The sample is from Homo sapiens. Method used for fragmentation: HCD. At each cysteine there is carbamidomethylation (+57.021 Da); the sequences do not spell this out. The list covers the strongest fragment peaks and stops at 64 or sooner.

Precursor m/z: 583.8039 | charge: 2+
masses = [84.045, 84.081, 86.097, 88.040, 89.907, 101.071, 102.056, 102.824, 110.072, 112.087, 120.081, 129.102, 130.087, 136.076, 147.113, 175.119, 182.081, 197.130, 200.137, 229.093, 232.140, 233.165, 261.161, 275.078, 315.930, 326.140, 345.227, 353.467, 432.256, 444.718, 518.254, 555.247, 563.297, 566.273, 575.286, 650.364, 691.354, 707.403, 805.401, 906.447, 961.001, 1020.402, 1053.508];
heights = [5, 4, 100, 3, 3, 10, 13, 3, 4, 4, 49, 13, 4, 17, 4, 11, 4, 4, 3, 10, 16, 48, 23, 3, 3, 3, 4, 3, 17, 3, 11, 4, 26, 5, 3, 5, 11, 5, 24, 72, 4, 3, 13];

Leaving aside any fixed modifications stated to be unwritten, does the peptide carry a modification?
Nope.

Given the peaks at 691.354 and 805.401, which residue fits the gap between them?
The residue mass of asparagine (N) is 114.043, which matches the gap of 114.047.

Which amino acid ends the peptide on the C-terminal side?
Arginine, written R.

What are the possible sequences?
IFTNQMSIGR (confidence 0.99)

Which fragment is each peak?
84.045 imm(Q-17)
86.097 imm(L/I)
101.071 imm(Q)
112.087 imm(R-17)
120.081 imm(F)
175.119 y1
232.140 y2
233.165 a2
261.161 b2
345.227 y3
432.256 y4
444.718 y8-18(2+)
518.254 y9-18(2+)
563.297 y5
575.286 parent-17(2+)
691.354 y6
805.401 y7
906.447 y8
1053.508 y9

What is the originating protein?
Bifunctional polynucleotide phosphatase/kinase (PNKP, Q96T60), residues 215 to 224.

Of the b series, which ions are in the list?
b2.

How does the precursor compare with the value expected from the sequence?
Calculation gives m/z 583.8030, hence an error of +1.6 ppm.